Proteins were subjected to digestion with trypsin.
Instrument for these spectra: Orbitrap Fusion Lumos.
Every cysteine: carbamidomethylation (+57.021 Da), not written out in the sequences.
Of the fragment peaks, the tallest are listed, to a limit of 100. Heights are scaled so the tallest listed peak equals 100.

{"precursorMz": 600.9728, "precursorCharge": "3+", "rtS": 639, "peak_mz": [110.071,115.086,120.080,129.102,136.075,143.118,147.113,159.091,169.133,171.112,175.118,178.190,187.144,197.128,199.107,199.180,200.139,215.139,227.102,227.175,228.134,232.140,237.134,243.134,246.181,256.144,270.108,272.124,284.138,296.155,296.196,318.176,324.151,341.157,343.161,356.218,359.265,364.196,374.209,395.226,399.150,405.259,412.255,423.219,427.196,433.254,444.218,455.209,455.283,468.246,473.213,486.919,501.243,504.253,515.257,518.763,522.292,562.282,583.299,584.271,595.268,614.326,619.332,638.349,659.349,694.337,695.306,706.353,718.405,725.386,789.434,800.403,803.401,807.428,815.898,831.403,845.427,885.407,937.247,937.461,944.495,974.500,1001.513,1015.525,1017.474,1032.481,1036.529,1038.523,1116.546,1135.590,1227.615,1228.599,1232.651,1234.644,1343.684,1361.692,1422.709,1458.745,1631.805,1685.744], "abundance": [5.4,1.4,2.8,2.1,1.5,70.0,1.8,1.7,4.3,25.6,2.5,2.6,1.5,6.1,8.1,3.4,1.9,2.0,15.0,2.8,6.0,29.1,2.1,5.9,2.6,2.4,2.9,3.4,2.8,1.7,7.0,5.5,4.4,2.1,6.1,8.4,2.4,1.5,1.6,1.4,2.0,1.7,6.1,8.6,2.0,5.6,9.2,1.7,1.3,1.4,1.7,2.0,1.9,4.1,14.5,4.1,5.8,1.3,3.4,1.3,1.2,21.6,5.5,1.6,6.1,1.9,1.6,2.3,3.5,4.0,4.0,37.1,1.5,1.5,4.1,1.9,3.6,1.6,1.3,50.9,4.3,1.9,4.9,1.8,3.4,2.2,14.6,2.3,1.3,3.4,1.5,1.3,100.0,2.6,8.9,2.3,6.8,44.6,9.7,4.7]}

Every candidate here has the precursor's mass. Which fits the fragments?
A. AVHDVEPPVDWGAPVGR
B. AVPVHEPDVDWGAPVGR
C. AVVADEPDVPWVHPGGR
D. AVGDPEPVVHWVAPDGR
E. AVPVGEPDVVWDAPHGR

D
Compare the matched b and y ions: 7 for A, 7 for B, 4 for C, 17 for D and 7 for E.

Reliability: 0.99
Fragment assignments: y_11 1232.651, a_2 143.118, y_8 937.461, y_13 1458.745, y_7 800.403, y_2 232.140, b_2 171.112, y_6 614.326, int. PE 227.102, y_9 1036.529, y_5 515.257, y_4 444.218, y_12-H2O 1343.684, int. PEPV 423.219, int. PE-CO 199.107, int. PVV 296.196, int. PV 197.128, b_4 343.161, int. PEPVVH 659.349, b_3 228.134, int. PEPVV 522.292, int. PVVH 433.254, int. PVVHW 619.332, immonium H 110.071, int. PV-CO 169.133, y_15++ 815.898, y_9++ 518.763, int. PVVHWV 718.405, int. VGD 272.124, y_10 1135.590, int. GDP 270.108, y_1 175.118, y_12 1361.692, int. VH 237.134, int. GDPE 399.150, y_4-NH3 427.196, a_3 200.139, immonium W 159.091